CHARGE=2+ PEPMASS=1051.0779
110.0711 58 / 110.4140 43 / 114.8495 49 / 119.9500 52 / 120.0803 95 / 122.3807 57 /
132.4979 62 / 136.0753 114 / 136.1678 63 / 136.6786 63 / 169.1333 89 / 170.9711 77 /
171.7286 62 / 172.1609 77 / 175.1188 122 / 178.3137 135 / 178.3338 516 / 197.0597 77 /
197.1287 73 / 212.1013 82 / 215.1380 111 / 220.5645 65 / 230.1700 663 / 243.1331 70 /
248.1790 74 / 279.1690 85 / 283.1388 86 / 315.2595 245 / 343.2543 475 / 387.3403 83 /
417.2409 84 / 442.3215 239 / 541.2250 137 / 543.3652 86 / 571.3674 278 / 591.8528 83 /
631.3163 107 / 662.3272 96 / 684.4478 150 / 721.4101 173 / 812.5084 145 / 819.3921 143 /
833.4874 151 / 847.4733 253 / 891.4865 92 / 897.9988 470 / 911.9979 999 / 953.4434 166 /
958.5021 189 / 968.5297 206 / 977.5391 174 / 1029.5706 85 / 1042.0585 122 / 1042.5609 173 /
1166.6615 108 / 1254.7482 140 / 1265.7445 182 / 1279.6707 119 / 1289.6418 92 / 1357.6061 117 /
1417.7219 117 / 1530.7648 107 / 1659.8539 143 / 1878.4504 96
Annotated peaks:
| m/z | ion |
|---|---|
| 279.1690 | y2 |
| 819.3921 | y7 |
| 1289.6418 | y11 |
| 1417.7219 | y12 |
| 1530.7648 | y13 |
| 1659.8539 | y14 |
| 343.2543 | b1 |
| 442.3215 | b2 |
| 571.3674 | b3 |
| 684.4478 | b4 |
| 812.5084 | b5 |
| 847.4733 | b13++ |
| 911.9979 | b14++ |
| 968.5297 | b15++ |
| 1166.6615 | b8-NH3 |
| 1265.7445 | b9-NH3 |
| 315.2595 | a1 |
| 543.3652 | a3 |
| 1042.0585 | precursor-H2O++ |
| 1042.5609 | precursor-NH3++ |
| 169.1333 | internal VP-CO |
| 197.1287 | internal VP |
| 212.1013 | internal PN |
| 215.1380 | internal EL-CO |
| 243.1331 | internal EL |
| 283.1388 | internal PNA |
| 541.2250 | internal PNAEE |
| 120.0803 | immonium F |
| 230.1700 | cleaved tag |
Proposed sequence: (tmt)-LVELQNTRVPNAEEIF, probability 0.99
Formula: C91[13C]4H154N23[15N]O29
Calculated mass: 2100.1418 Da
Error: -0.3 ppm
Cleavages seen: 9 of 15
Neutral mass: 2100.141 Da
Order not fixed by the main ion series: N6-V9, P10-E13

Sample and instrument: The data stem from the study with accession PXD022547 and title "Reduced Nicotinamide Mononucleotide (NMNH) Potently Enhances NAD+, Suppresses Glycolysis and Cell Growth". Source organism: Homo sapiens. The sample: material: cultured cells. Digestion enzyme: trypsin. Instrument used: Orbitrap Fusion Lumos. Fragmentation used: HCD.